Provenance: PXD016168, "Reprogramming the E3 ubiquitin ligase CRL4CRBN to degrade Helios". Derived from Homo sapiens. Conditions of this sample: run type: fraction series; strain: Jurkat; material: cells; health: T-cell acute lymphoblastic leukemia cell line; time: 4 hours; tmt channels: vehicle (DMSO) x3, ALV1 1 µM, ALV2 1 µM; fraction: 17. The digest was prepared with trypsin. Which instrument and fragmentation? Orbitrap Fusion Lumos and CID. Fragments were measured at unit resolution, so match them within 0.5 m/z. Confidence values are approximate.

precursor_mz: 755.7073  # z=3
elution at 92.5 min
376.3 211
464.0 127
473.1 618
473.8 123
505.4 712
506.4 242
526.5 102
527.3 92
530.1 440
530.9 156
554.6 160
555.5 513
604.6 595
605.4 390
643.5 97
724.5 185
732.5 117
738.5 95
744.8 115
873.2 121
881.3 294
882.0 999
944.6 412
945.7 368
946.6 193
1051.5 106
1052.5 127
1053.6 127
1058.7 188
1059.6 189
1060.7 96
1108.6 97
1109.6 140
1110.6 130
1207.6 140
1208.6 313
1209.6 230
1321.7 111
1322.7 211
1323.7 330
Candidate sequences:
- [+229.1629]-VC[+57.0215]C[+57.0215]C[+57.0215]ELGVNPDQVEK[+229.1629], confident, 99%
Modifications: a TMT 6/10/11-plex tag on the N-terminus, carbamidomethylation on C2, carbamidomethylation on C3, carbamidomethylation on C4 and a TMT 6/10/11-plex tag on K15; Monoisotopic mass: 2264.1005 Da; Precursor mass error: -0.2 ppm; Matched intensity: 44%; Bonds covered: 7 of 14; Source protein: Ankyrin repeat domain-containing protein 40 (ANKRD40, Q6AI12); Location: 295-309; Observed mass: 2264.100 Da
Assigned peaks:
ion	m/z
y1 +K[+229.1629]	376.3
y2 +E	505.4
y4 +QV	732.5
y6 +PD	944.6
y6++	473.1
y7 +N	1058.7
y7++	530.1
b6	1051.5
b6++	526.5
b7 +G	1108.6
b8 +V	1207.6
b9 +N	1321.7
b13++	881.3
y3 or b8++	604.6
y2 isotope	506.4